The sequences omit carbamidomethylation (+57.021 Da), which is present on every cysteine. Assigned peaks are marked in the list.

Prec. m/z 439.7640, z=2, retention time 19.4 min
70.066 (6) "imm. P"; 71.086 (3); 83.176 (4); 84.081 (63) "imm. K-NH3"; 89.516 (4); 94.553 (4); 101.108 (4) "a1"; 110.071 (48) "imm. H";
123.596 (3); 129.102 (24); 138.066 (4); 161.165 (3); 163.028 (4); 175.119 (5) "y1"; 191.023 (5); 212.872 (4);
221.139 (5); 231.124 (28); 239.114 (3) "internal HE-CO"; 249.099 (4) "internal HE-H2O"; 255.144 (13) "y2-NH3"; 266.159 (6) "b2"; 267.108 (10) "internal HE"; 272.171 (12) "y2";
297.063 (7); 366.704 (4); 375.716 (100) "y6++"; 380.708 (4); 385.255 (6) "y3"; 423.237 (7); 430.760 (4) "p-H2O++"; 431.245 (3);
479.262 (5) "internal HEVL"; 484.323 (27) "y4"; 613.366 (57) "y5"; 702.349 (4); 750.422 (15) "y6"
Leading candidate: KHEVLPR
Chance of being right: 0.99
Modified residues: none
Formula: C39H67N13O10
Precursor mass error: +0.1 ppm
Explained intensity: 76%
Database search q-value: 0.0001
Precursor neutral mass: 877.513 Da
Residues the ladder does not order: none

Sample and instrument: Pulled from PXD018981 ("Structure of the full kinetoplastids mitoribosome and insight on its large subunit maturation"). The study's record names Leishmania tarentolae and Trypanosoma cruzi cruzi. Peptides were produced with trypsin as the protease. Measured on Q Exactive.